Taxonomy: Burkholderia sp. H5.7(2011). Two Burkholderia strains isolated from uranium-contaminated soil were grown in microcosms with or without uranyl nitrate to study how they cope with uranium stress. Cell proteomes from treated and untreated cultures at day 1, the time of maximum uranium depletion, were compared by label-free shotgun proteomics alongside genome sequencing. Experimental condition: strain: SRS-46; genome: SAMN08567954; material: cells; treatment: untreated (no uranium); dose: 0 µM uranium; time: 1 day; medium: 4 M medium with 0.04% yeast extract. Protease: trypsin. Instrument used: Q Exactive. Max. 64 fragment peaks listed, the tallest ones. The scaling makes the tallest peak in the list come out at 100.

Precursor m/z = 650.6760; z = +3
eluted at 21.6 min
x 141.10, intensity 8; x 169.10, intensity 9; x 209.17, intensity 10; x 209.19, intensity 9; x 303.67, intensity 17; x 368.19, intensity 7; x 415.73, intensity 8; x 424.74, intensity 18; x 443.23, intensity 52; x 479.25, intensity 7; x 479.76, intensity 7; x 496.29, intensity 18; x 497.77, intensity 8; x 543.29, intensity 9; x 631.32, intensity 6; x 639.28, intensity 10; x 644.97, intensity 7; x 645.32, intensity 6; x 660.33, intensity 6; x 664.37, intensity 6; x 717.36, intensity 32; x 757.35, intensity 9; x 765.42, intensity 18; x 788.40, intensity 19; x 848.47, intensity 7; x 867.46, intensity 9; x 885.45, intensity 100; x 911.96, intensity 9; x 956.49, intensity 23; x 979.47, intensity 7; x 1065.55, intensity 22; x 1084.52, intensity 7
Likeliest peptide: KPAGAAPATTQAPAGAGDRNK 0.90
Modifications: none
Chemical formula: C81H136N28O28
Monoisotopic mass: 1949.0079 Da
Intensity explained: 68%
Backbone bonds with an ion: 7 of 20
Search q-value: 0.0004
Precursor neutral mass: 1949.006 Da
Order taken from the database: K1-A6, P7-A8, T10-Q11, G15-K21
Identified fragments: 169.10 -> b4-NH3^2 | 368.19 -> int. QAPA | 424.74 -> b10-H2O^2 | 443.23 -> y9^2 | 496.29 -> b6 | 497.77 -> b11^2 | 664.37 -> b8 | 717.36 -> y7 | 765.42 -> b9 | 788.40 -> y8 | 885.45 -> y9 | 956.49 -> y10 | 1065.55 -> b12